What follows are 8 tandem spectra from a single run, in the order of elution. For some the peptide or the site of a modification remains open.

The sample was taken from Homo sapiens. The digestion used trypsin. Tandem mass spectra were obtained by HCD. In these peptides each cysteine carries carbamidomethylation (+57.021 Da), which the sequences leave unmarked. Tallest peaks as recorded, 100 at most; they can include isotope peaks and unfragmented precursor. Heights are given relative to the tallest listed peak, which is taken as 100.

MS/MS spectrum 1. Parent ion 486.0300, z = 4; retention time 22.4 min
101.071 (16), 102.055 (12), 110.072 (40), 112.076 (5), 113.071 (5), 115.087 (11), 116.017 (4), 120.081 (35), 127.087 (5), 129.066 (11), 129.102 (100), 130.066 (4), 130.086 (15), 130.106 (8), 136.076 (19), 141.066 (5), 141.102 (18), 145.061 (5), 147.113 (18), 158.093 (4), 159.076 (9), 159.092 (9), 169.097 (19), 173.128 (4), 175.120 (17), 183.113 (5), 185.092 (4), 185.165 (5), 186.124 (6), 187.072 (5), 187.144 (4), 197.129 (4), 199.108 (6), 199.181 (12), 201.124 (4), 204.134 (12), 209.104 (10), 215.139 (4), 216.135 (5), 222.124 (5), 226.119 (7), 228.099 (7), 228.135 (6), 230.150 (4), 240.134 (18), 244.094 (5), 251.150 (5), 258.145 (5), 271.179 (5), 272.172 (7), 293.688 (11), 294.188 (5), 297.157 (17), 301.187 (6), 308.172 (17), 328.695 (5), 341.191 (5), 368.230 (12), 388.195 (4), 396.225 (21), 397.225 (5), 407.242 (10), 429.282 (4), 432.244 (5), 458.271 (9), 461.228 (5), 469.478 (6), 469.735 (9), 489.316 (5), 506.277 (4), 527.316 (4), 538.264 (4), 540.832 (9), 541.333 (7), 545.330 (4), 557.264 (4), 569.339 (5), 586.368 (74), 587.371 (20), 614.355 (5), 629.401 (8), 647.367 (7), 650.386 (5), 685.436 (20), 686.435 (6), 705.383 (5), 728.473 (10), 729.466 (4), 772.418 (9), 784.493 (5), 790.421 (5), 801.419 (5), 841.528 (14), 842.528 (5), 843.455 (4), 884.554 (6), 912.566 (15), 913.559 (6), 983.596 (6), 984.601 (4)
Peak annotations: y1 +K at 147.113, y4 +SRV at 489.316, y5 +P at 586.368, y5++ at 293.688, y6 +V at 685.436, y8 +GV at 841.528, y9 +A at 912.566, y10 +A at 983.596, y11++ +P at 540.832, b2 +KT at 230.150, b4 +TT at 432.244, b5 +L at 545.330, y1-H2O at 129.102, y1-NH3 at 130.086, y5-NH3 at 569.339, b5-H2O at 527.316, b6-H2O at 614.355, b6-NH3++ at 308.172, b8-H2O at 772.418, b9-H2O at 843.455, b11-H2O++ at 506.277, internal AGV at 228.135, internal APA at 240.134, internal LSG at 258.145, internal PAAG at 297.157, internal PSR at 341.191, internal PAAGV at 396.225, y1-H2O M+1 at 130.106, y5++ M+1 at 294.188, internal PAAGV M+1 at 397.225, y11++ M+1 at 541.333, y5 M+1 at 587.371, y6 M+1 at 686.435, y8 M+1 at 842.528, y10 M+1 at 984.601
Putative IDs: {"KTTTLSGTAPAAGVVPSRVK": 0.90}
Modified residues: none | Intensity explained: 48%

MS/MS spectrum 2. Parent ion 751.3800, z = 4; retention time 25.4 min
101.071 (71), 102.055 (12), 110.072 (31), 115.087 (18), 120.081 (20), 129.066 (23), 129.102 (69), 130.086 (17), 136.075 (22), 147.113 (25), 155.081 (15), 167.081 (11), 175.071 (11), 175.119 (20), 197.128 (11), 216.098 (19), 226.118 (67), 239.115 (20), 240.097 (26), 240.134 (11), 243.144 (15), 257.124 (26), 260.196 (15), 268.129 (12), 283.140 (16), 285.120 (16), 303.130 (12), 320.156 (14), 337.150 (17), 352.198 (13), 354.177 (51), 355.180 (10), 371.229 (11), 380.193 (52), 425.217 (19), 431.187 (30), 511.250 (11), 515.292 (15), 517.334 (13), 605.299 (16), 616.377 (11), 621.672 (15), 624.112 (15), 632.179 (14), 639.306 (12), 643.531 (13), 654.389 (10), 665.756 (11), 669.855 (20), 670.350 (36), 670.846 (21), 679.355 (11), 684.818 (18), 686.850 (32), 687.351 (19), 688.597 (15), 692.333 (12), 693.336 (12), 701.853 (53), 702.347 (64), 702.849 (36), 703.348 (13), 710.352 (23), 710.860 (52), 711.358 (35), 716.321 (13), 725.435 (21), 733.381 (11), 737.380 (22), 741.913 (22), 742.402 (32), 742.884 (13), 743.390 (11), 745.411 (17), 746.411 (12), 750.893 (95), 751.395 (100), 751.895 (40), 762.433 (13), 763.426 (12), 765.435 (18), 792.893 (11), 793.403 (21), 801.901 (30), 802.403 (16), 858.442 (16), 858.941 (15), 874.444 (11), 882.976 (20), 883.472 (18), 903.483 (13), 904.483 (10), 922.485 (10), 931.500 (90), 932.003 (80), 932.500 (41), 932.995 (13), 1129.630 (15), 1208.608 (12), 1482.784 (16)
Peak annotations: y1 +K at 147.113, y2 +I at 260.196, y4 +KE at 517.334, y5 +H at 654.389, y6 +A at 725.435, y10 at 1129.630, y13 +PQQ at 1482.784, y13++ at 741.913, y16++ +PGQ at 882.976, y17++ +P at 931.500, b2 +SS at 175.071, b3 +Q at 303.130, b4 +Q at 431.187, b7 +PST at 716.321, y1-H2O at 129.102, y1-NH3 at 130.086, y3-H2O at 371.229, y13-NH3++ at 733.381, y16-NH3++ at 874.444, y17-H2O++ at 922.485, b3-H2O at 285.120, internal PGQ at 283.140, internal QQP at 354.177, internal PPGQ at 380.193, Q immonium at 101.071, E immonium at 102.055, H immonium at 110.072, F immonium at 120.081, internal QQP M+1 at 355.180, y16++ M+1 at 883.472, y17++ M+1 at 932.003, y17++ M+2 at 932.500, y17++ M+3 at 932.995
Putative IDs: {"SSQQPSTPQ(+0.98)QAPPGQPQQGTFVAHKEIK": 0.50, "SSQQPSTPQQ(+0.98)APPGQPQQGTFVAHKEIK": 0.45, "SSQQPSTPQQAPPGQPQQGTFVAHKEIK via the M+1 peak": 0.05}

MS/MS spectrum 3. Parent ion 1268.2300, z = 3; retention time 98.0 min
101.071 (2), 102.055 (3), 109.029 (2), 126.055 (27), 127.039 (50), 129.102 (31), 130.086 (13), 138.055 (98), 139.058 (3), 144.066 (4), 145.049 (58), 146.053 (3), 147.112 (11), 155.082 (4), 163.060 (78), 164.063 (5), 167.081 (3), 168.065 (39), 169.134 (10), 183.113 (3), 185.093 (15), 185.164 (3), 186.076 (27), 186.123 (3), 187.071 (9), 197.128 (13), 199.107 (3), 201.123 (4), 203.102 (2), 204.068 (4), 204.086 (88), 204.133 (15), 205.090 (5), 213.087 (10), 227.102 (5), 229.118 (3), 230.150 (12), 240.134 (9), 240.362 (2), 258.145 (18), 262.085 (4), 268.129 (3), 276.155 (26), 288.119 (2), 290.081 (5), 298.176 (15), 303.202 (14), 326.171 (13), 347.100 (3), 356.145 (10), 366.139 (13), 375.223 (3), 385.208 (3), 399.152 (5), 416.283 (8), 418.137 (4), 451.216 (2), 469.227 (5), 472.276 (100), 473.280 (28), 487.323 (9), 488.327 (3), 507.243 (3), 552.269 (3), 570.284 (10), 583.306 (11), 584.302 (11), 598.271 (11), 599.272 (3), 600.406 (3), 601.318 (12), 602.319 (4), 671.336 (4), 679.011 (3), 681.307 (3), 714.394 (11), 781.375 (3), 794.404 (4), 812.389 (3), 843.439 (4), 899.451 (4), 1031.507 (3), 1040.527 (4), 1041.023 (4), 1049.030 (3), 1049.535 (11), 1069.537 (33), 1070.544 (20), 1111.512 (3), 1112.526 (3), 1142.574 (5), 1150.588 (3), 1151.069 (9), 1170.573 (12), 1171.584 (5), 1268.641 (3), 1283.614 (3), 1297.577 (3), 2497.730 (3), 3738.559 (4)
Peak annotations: y1 +K at 147.112, y2 +E at 276.155, y3 +V at 375.223, y4 +P at 472.276, y5 +E at 601.318, y6 +L at 714.394, y7 +E at 843.439, y9 +PE at 1069.537, y10 +T at 1170.573, b2 +EV at 229.118, b5++ +TKG at 258.145, b9 at 899.451, b11 +PD at 1111.512, b13 +EG at 1297.577, y1-H2O at 129.102, y1-NH3 at 130.086, y5-H2O at 583.306, b8-H2O at 794.404, a1 at 102.055, a2 at 201.123, internal AES at 288.119, internal EPV at 326.171, internal GEC at 347.100, internal PEE at 356.145, internal PDEG at 399.152, internal PEEL at 469.227, internal PEELE at 598.271, y4 M+1 at 473.280, internal PEELE M+1 at 599.272, y5 M+1 at 602.319, y9 M+1 at 1070.544, y10 M+1 at 1171.584
Putative IDs: {"EVTKGPAESPDEGITTTEGEGECEQ(+0.98)TPEELEPVEK": 0.60, "EVTKGPAESPDEGITTTEGEGECEQTPEELEPVEK via the M+1 peak": 0.25}
Either deamidation, or the instrument picked a heavier isotope.

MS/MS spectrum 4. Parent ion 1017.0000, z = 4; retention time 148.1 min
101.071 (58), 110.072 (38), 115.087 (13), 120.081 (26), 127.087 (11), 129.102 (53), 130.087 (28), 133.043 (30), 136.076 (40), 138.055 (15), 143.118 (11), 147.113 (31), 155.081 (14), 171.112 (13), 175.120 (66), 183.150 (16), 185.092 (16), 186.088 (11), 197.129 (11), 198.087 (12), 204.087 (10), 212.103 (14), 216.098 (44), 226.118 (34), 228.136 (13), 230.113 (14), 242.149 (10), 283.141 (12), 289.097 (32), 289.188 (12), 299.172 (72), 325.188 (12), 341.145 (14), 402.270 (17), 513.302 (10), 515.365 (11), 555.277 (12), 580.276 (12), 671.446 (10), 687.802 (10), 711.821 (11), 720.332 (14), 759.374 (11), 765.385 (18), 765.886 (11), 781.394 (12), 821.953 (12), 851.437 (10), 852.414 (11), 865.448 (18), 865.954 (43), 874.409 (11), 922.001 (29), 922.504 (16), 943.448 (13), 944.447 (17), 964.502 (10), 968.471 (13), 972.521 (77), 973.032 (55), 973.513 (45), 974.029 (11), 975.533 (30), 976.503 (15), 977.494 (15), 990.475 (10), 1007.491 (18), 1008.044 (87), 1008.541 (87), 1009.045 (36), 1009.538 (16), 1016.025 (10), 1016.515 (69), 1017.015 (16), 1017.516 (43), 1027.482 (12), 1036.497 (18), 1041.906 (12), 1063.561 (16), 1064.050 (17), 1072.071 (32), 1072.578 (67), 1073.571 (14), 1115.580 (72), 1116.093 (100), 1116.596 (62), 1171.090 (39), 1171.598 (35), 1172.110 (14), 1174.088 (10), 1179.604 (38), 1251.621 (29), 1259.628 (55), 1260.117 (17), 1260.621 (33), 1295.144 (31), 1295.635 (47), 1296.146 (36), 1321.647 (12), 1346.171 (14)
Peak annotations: y1 +R at 175.120, y6+++ at 283.141, y12++ at 765.385, y13++ +L at 821.953, y14++ +S at 865.448, y15++ +L at 922.001, y16++ +T at 972.521, y17++ +A at 1008.044, y18++ +Q at 1072.071, y19++ +S at 1115.580, y20++ +Q at 1179.604, y21++ +C at 1259.628, y22++ +A at 1295.144, b7 at 759.374, b9 +GQ at 944.447, y7-NH3 at 943.448, y18-NH3++ at 1063.561, y20-NH3++ at 1171.090, b6-H2O at 555.277, a2 at 183.150, Q immonium at 101.071, C(cam) immonium at 133.043, y12++ M+1 at 765.886, y14++ M+1 at 865.954, y15++ M+1 at 922.504, y17++ M+1 at 1008.541, y17++ M+2 at 1009.045, y17++ M+3 at 1009.538, y18++ M+1 at 1072.578, y20-NH3++ M+1 at 1171.598, y22++ M+1 at 1295.635, y22++ M+2 at 1296.146
Putative IDs: {"LPSSSTWGQQSNTTACQSQATLSLAEIQKLEEERER via the M+1 peak": 0.90}
Modified residues: only the fixed ones | Intensity explained: 44%

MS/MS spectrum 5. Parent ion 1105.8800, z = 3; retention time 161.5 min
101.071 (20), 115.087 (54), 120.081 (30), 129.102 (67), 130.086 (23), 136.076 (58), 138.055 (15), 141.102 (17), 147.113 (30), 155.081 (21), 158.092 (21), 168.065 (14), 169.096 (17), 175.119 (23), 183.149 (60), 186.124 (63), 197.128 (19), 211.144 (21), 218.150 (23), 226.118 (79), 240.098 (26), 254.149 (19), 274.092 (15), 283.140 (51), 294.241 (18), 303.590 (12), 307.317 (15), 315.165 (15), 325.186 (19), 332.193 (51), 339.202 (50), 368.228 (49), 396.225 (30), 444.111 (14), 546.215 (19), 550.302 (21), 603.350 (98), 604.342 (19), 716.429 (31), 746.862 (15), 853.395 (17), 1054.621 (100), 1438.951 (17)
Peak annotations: y1 +K at 147.113, y2 +A at 218.150, y3 +N at 332.193, y6 +GTI at 603.350, y7 +L at 716.429, y10 +PQL at 1054.621, b4 at 283.140, b5 +L at 396.225, b7 +PG at 550.302, y1-H2O at 129.102, y1-NH3 at 130.086, y3-NH3 at 315.165, a3 at 158.092, a5 at 368.228, internal GAP at 226.118, internal GPGL at 325.186, internal PQL at 339.202, Q immonium at 101.071
Putative IDs: {"GGAPLPGPGLQGEEEQGEGDQQEPQLLGTINAK via the M+1 peak": 0.90}
Modified residues: none | Intensity explained: 56%

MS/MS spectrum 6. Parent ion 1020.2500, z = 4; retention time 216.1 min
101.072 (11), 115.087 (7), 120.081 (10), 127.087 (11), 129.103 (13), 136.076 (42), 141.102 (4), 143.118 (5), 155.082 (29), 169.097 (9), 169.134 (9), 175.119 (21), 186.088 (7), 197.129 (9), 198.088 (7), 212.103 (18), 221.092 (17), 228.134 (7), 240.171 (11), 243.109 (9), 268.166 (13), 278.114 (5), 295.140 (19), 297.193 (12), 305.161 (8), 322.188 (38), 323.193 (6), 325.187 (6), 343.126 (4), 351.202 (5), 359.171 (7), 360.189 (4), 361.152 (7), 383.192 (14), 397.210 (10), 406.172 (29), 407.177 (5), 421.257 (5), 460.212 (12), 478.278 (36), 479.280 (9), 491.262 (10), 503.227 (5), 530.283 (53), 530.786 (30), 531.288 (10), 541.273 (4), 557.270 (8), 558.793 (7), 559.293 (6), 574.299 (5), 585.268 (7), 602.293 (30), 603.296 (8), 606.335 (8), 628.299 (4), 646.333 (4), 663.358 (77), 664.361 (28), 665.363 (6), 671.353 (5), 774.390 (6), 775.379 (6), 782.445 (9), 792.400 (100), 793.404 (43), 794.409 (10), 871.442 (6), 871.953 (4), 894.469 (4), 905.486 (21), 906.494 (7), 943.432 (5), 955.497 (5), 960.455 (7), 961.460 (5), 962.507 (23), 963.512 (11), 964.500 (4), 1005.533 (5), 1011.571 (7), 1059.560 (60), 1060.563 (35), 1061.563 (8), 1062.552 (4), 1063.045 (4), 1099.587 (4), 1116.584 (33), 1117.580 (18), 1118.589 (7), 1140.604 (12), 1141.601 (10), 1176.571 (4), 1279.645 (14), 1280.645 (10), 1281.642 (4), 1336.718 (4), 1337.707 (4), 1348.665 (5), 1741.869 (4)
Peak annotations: y1 +R at 175.119, y2 +F at 322.188, y3 +V at 421.257, y4 +G at 478.278, y5 +Q at 606.335, y6 +G at 663.358, y7 +E at 792.400, y8 +I at 905.486, y9 +G at 962.507, y10 +P at 1059.560, y10++ at 530.283, y11 +G at 1116.584, y11++ at 558.793, y12 +Y at 1279.645, b2 +YG at 221.092, b3 +G at 278.114, b4 +Q at 406.172, b5 +P at 503.227, b6 +V at 602.293, b9 +PNF at 960.455, y2-NH3 at 305.161, y6-NH3 at 646.333, y7-H2O at 774.390, y7-NH3 at 775.379, b6-NH3 at 585.268, b9-NH3 at 943.432, a6 at 574.299, internal GP-CO at 127.087, internal PA-CO at 141.102, internal GP at 155.082, internal PA at 169.097, internal PV-CO at 169.134, internal GQ at 186.088, internal PV at 197.129, internal PN at 212.103, internal QV at 228.134, internal GGQ at 243.109, internal PAV at 268.166, internal QPV at 325.187, internal PNF at 359.171, internal PAVD at 383.192, internal VEPA at 397.210, Q immonium at 101.072, F immonium at 120.081, Y immonium at 136.076, y2 M+1 at 323.193, b4 M+1 at 407.177, y4 M+1 at 479.280, y10++ M+1 at 530.786, y10++ M+2 at 531.288, y11++ M+1 at 559.293, b6 M+1 at 603.296, y6 M+1 at 664.361, y6 M+2 at 665.363, y7 M+1 at 793.404, y7 M+2 at 794.409, y8 M+1 at 906.494, b9 M+1 at 961.460, y9 M+1 at 963.512, y10 M+1 at 1060.563, y10 M+2 at 1061.563, y11 M+1 at 1117.580, y11 M+2 at 1118.589, y12 M+1 at 1280.645, y12 M+2 at 1281.642
Putative IDs: {"YGGQPVPNFPSK(+43.01)LQVEPAVDTSGVQCYGPGIEGQGVFR": 0.90}
Modified residues: carbamylation on K12 | Intensity explained: 82%

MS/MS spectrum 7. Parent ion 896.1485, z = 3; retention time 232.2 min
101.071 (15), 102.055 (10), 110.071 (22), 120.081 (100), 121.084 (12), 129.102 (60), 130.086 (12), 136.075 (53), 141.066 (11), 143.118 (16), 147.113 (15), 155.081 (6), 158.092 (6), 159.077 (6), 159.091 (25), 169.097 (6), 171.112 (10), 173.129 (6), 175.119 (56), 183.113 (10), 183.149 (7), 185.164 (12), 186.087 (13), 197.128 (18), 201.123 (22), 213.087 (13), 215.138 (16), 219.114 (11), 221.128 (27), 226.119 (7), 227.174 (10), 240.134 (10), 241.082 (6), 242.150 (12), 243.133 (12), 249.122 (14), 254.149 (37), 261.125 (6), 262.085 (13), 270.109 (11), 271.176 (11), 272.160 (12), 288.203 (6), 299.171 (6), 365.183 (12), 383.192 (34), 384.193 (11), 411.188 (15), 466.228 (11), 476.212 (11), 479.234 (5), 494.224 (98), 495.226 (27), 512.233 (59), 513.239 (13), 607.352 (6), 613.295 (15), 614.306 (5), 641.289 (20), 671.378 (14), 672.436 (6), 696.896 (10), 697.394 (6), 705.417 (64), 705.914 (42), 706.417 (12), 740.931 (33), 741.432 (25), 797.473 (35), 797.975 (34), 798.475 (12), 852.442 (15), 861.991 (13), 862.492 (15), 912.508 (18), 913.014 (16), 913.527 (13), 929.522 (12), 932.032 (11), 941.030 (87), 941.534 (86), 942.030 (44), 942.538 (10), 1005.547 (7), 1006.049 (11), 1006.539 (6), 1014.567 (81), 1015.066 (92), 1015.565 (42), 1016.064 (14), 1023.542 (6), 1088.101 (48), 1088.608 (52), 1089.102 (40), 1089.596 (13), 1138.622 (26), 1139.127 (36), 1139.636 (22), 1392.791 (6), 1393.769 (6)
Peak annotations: y1 +R at 175.119, y2 +L at 288.203, y6 at 672.436, y10++ at 607.352, y12++ +PV at 705.417, y13++ +A at 740.931, y14++ +L at 797.473, y15++ +E at 861.991, y16++ +T at 912.508, y17++ +G at 941.030, y18++ +F at 1014.567, y19++ +F at 1088.101, y20++ +T at 1138.622, b2 +(-17.03)-QE at 241.082, b4 +GL at 411.188, b5 +T at 512.233, y1-NH3 at 158.092, y2-NH3 at 271.176, y12-NH3 at 1392.791, y12-NH3++ at 696.896, y17-H2O++ at 932.032, y18-H2O++ at 1005.547, y18-NH3++ at 1006.049, b5-H2O at 494.224, b6-H2O at 641.289, a2 at 213.087, a3 at 270.109, a4 at 383.192, internal GT-H2O at 141.066, internal GL-CO at 143.118, internal GT at 159.077, internal AP at 169.097, internal GL at 171.112, internal SL-CO at 173.129, internal SL-H2O at 183.113, internal PV at 197.128, internal SL at 201.123, internal LT at 215.138, internal TF-CO at 221.128, internal LL at 227.174, internal EL at 243.133, internal TF at 249.122, internal GLT-H2O at 254.149, internal GLT at 272.160, Q immonium at 101.071, E immonium at 102.055, F immonium at 120.081, F immonium M+1 at 121.084, a4 M+1 at 384.193, b5-H2O M+1 at 495.226, b5 M+1 at 513.239, y12-NH3++ M+1 at 697.394, y12++ M+1 at 705.914, y12++ M+2 at 706.417, y13++ M+1 at 741.432, y14++ M+1 at 797.975, y14++ M+2 at 798.475, y15++ M+1 at 862.492, y16++ M+1 at 913.014, y17++ M+1 at 941.534, y17++ M+2 at 942.030, y17++ M+3 at 942.538, y18++ M+1 at 1015.066, y18++ M+2 at 1015.565, y18++ M+3 at 1016.064, y19++ M+1 at 1088.608, y19++ M+2 at 1089.102, y19++ M+3 at 1089.596, y20++ M+1 at 1139.127, y20++ M+2 at 1139.636
Putative IDs: {"(-17.03)-QEGLTFFGTELAPVRQQELASLLR": 0.99}
Modified residues: cyclisation to pyroglutamate on the N-terminus | Intensity explained: 81%

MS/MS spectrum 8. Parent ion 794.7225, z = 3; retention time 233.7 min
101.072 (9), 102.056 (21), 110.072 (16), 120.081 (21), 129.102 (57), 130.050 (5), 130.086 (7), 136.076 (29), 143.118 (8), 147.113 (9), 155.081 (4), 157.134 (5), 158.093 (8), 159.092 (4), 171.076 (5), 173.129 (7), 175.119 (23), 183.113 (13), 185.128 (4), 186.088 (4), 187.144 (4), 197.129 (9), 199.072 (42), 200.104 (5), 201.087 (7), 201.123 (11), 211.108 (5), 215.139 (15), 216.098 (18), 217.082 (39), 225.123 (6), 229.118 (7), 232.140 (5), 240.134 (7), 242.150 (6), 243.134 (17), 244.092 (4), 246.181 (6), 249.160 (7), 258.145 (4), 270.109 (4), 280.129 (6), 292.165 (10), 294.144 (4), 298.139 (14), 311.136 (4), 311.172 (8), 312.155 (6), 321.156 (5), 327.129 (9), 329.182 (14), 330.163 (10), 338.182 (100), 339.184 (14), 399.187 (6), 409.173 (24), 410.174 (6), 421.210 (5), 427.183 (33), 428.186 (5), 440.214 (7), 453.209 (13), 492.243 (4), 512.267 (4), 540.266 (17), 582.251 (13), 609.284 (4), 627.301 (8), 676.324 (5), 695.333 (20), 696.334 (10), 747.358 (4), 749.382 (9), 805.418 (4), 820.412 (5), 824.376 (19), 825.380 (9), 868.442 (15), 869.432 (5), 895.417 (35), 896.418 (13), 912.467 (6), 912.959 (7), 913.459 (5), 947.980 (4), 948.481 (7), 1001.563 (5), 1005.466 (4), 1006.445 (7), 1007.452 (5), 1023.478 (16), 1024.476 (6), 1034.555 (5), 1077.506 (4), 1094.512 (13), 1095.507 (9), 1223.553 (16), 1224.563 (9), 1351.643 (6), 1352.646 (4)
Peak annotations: y1 +R at 175.119, y2 +Y at 338.182, y3 +D at 453.209, y4 +E at 582.251, y5 +L at 695.333, y6 +E at 824.376, y7 +A at 895.417, y8 +Q at 1023.478, y9 +A at 1094.512, y10 +E at 1223.553, y11 +K at 1351.643, y11++ at 676.324, b2 +(-17.03)-QV at 211.108, b3 +S at 298.139, b4 +E at 427.183, b5 +L at 540.266, b6 +S at 627.301, b8 +QL at 868.442, y1-NH3 at 158.093, y2-NH3 at 321.156, y8-H2O at 1005.466, y8-NH3 at 1006.445, y14-H2O++ at 869.432, b3-H2O at 280.129, b4-H2O at 409.173, b6-H2O at 609.284, a2 at 183.113, a4 at 399.187, internal LS-CO at 173.129, internal SE-H2O at 199.072, internal AQ at 200.104, internal EA at 201.087, internal LS at 201.123, internal EL-CO at 215.139, internal SQ at 216.098, internal SE at 217.082, internal EL-H2O at 225.123, internal KE-H2O at 240.134, internal QL at 242.150, internal EL at 243.134, internal KE at 258.145, internal YK at 292.165, internal LSQ-H2O at 311.172, internal SEL-H2O at 312.155, internal LSQ at 329.182, internal SEL at 330.163, internal YKE at 421.210, internal SQLY at 492.243, Q immonium at 101.072, E immonium at 102.056, Y immonium at 136.076, y2 M+1 at 339.184, b4-H2O M+1 at 410.174, b4 M+1 at 428.186, y5 M+1 at 696.334, y6 M+1 at 825.380, y7 M+1 at 896.418, y8-NH3 M+1 at 1007.452, y8 M+1 at 1024.476, y9 M+1 at 1095.507, y10 M+1 at 1224.563, y11 M+1 at 1352.646
Putative IDs: {"(-17.03)-QVSELSQLYKEAQAELEDYR": 0.99}
Modified residues: cyclisation to pyroglutamate on the N-terminus | Intensity explained: 75%